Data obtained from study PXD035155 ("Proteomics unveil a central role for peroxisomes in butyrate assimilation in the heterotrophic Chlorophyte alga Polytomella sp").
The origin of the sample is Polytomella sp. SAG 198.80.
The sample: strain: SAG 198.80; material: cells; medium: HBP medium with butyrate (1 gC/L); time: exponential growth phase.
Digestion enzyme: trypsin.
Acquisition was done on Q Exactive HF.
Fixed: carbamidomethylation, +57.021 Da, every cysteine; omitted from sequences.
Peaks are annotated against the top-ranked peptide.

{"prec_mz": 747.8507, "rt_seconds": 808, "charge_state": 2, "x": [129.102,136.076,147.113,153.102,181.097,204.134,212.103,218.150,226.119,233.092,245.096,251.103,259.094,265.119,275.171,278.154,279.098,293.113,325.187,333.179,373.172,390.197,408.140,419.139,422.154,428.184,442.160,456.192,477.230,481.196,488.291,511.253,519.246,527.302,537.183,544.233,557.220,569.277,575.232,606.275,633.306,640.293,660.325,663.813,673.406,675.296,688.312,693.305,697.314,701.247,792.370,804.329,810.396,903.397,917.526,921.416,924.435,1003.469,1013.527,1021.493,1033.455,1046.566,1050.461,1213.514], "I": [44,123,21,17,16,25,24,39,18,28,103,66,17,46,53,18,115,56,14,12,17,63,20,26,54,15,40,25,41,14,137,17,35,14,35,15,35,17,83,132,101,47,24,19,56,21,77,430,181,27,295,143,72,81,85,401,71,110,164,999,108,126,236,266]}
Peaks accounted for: 147.113 [y1 +K]; 218.150 [y2 +A]; 333.179 [y3 +N(deam)]; 477.230 [y5 +GS]; 640.293 [y6 +Y]; 697.314 [y7 +G]; 810.396 [y8 +I]; 924.435 [y9 +N]; 1021.493 [y10 +P]; 511.253 [y10(2+)]; 633.306 [y12(2+) +PM(ox)]; 129.102 [y1-H2O]; 1003.469 [y10-H2O]; 212.103 [b3-H2O]; 456.192 [b5-H2O]; 325.187 [int PNI]; 569.277 [int PM(ox)PNI]; 136.076 [imm(Y)]
Possible identities:
1. GTAPM(ox)PNIGYGSN(deam)AK 0.95
Mods: oxidation on M5 and deamidation on N13
Molecular formula: C63H99N17O23S
Precursor mass error: +3.2 ppm
Precursor neutral mass: 1493.687 Da